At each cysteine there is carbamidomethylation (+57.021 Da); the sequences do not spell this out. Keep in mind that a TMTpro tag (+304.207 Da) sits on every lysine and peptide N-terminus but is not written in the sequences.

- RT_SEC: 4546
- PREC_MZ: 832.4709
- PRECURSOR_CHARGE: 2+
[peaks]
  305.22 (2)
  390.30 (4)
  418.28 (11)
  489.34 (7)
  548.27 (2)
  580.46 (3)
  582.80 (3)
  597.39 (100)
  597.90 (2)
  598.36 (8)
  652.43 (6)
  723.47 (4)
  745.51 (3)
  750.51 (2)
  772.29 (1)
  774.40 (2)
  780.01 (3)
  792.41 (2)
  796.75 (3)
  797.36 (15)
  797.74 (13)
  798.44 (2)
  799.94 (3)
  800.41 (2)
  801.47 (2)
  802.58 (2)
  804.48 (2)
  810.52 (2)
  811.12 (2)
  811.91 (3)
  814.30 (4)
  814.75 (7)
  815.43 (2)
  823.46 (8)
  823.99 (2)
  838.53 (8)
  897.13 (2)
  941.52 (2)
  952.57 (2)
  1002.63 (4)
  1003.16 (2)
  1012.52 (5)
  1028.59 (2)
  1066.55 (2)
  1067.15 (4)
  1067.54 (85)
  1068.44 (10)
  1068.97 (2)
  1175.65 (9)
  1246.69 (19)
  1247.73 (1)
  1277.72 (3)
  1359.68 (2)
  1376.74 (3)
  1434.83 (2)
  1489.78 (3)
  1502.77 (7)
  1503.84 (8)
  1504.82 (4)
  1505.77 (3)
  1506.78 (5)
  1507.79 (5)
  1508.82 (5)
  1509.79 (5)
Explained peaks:
390.30  a1
418.28  b1
489.34  b2
580.46  y5-17
597.39  y5
652.43  b3
723.47  b4
823.46  precursor-18^2
838.53  b5
941.52  y8
952.57  b6
1012.52  y9
1067.54  b7
1068.44  b7 isotope
1175.65  y10
1246.69  y11
1247.73  y11 isotope
1277.72  b9
1359.68  b10-17
1376.74  b10
1489.78  b11
Candidates: {"IAYADNDPIVLR": "very high"}
Formula: C69[13C]7H123N17[15N]2O22
Error: +0.4 ppm
Explained intensity: 65%
Bond coverage: 10 of 11

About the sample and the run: Organism of origin: Streptomyces formicae. The sample: material: whole-cell biomass; medium: SFM agar; time: 5 days growth. Protein cleavage by trypsin. Fragmentation by CID; spectra measured on Orbitrap Eclipse. Expect fragment mass errors of up to 0.5 m/z.